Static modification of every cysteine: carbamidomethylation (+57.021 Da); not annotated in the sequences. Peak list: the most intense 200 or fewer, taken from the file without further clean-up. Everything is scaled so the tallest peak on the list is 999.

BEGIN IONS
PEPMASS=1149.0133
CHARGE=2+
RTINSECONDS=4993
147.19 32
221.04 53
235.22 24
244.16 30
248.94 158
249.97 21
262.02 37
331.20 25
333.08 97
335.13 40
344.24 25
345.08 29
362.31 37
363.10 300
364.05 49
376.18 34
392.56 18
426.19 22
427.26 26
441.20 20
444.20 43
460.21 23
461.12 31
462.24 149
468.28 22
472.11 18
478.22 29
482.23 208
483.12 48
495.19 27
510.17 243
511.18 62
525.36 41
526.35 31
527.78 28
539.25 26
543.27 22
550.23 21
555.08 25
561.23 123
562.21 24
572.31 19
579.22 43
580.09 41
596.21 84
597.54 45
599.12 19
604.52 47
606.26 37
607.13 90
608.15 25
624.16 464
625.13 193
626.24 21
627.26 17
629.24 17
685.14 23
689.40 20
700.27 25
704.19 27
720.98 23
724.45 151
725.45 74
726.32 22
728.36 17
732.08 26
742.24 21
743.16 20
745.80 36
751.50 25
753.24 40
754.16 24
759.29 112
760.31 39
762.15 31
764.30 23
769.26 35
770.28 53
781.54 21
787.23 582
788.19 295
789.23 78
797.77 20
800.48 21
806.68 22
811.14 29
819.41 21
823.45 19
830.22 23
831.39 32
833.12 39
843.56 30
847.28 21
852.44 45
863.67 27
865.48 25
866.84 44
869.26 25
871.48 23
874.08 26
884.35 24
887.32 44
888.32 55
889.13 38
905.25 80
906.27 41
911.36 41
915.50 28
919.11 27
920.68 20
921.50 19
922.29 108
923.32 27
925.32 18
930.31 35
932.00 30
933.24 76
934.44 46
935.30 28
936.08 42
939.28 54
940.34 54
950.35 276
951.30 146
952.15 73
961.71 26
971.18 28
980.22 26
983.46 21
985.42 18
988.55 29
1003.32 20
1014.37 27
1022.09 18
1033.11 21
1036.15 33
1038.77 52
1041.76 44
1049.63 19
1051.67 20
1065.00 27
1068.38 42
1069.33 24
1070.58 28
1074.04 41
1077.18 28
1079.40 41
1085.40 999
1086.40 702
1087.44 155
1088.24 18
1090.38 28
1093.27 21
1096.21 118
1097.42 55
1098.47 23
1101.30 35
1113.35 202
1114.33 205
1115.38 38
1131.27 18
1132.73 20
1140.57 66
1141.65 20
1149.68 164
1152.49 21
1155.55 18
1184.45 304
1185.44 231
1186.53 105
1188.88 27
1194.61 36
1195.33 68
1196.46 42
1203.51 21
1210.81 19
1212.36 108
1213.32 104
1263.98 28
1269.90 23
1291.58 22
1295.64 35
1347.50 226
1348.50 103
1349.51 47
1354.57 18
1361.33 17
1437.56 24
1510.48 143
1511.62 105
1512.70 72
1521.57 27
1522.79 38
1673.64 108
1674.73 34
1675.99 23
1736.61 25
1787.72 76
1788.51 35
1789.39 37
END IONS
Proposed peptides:
* [-17.0265]-QHNFNYYYVPTYYVEGEK (confidence 0.99)
PTMs: cyclisation to pyroglutamate on the N-terminus
Formula: C110H141N23O32
Calculated mass: 2296.0113 Da
Mass error: +0.3 ppm
Intensity explained: 61%
Bond coverage: 13 of 17
Measured neutral mass: 2296.012 Da
Residues whose order the peaks leave open: Q1-H2, P10-T11, G16-K18
Fragment assignments: 221.04 a(2), 248.94 b(2), 333.08 y(3), 335.13 a(3), 345.08 b(3)-H2O, 363.10 b(3), 364.05 b(3)+i, 462.24 y(4), 482.23 a(4), 510.17 b(4), 511.18 b(4)+i, 561.23 y(5), 562.21 y(5)+i, 596.21 a(5), 606.26 b(5)-H2O, 607.13 b(5)-NH3, 608.15 b(5)-NH3+i, 624.16 b(5), 625.13 b(5)+i, 724.45 y(6), 725.45 y(6)+i, 759.29 a(6), 769.26 b(6)-H2O, 770.28 b(6)-NH3, 787.23 b(6), 788.19 b(6)+i, 887.32 y(7), 922.29 a(7), 933.24 b(7)-NH3, 950.35 b(7), 951.30 b(7)+i, 1068.38 y(9)-NH3, 1069.33 y(9)-NH3+i, 1085.40 y(9), 1086.40 y(9)+i, 1096.21 b(8)-NH3, 1113.35 b(8), 1184.45 y(10), 1185.44 y(10)+i, 1212.36 b(9), 1213.32 b(9)+i, 1347.50 y(11), 1348.50 y(11)+i, 1510.48 y(12), 1511.62 y(12)+i, 1673.64 y(13), 1674.73 y(13)+i, 1736.61 b(13), 1787.72 y(14)

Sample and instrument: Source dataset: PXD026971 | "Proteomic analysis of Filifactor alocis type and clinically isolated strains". The material is from Filifactor alocis. Conditions of this sample: material: cells; medium: fastidious anaerobe agar; time: 3 days; extract: tryptic digest (PreOmics iST). The protease here was trypsin. The measurements used Orbitrap Fusion as the mass spectrometer and HCD for fragmentation. The fragment scans are low resolution (about ±0.5 m/z).